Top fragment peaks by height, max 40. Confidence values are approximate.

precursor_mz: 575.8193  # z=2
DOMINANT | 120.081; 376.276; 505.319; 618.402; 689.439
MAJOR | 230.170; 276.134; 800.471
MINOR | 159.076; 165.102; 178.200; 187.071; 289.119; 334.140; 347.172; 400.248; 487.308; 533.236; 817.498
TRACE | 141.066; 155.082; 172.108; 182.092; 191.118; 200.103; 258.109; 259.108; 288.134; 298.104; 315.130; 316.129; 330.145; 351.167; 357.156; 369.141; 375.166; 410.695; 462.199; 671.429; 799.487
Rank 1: DAFQALEK(tmt)
Est. probability: 99%
Modifications: a TMT 6/10/11-plex tag on K8
Formula: C49[13C]4H84N11[15N]O16
Mass error: +0.7 ppm
Share of listed intensity explained: 90%
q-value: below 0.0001
Taxon: Mus musculus
Stretches of unproven order: D1-A2
Fragment annotation: 120.08 -> Imm-F, 159.08 -> a2, 172.11 -> internal QA-CO, 187.07 -> b2, 200.10 -> internal QA, 230.17 -> whole tag, 276.13 -> internal FQ, 316.13 -> b3-H2O, 334.14 -> b3, 347.17 -> internal AFQ, 376.28 -> y1, 400.25 -> y5-H2O++, 462.20 -> b4, 487.31 -> y2-H2O, 505.32 -> y2, 533.24 -> b5, 618.40 -> y3, 671.43 -> y4-H2O, 689.44 -> y4, 799.49 -> y5-H2O, 800.47 -> y5-NH3, 817.50 -> y5

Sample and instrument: The sample under study is from Mus musculus. Sample details: run type: fraction series; material: liver; genotype: Hlcs floxed; time: 24 h fasted; tmt mix: eGFP-injected control and iCre-injected Hlcs liver knockout; fraction: 22. The enzyme used for digestion was trypsin. Spectra were acquired by HCD fragmentation; the instrument was Orbitrap Fusion Lumos.